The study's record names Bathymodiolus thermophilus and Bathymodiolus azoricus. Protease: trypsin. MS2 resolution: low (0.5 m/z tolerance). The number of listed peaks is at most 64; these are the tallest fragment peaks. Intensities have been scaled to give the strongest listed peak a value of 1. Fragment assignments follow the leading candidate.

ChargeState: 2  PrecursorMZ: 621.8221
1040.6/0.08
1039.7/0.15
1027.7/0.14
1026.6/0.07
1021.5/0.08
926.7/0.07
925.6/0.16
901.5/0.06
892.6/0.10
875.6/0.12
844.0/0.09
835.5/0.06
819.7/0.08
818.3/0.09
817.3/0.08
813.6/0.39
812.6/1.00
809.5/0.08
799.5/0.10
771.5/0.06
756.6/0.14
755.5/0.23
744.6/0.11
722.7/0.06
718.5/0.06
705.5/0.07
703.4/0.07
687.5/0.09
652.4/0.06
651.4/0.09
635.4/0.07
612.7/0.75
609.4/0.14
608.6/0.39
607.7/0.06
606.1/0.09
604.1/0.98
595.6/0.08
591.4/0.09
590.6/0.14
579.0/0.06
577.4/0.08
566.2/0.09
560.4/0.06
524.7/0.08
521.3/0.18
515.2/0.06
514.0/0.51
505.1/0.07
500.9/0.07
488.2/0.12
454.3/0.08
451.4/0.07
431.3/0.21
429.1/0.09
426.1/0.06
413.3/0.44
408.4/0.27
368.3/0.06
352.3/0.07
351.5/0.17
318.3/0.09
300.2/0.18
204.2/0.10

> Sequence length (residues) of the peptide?
Number of residues: 12.

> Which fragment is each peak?
y8 at 812.6, p-H2O++ at 612.7, y10++ at 514.0, b4-H2O at 413.3, y8 M+1 at 813.6, y6 at 608.6, y4 at 408.4, y7 at 755.5, b4 at 431.3, b3-H2O at 300.2, y5 at 521.3, y9 at 925.6, b10 at 1039.7, y7 M+1 at 756.6, b5 at 488.2, y2 at 204.2, b9 at 892.6, b3 at 318.3, b10 M+1 at 1040.6, b6 at 635.4, y10 at 1026.6, y9 M+1 at 926.7, b8 at 835.5

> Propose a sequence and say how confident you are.
DTTLGFSLGFGK
How sure: secure, 99%

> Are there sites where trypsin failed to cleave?
Missed cleavages: none.

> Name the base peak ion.
Assignment for m/z 812.6: y8, i.e. the last 8 residues (GFSLGFGK), charge 1+.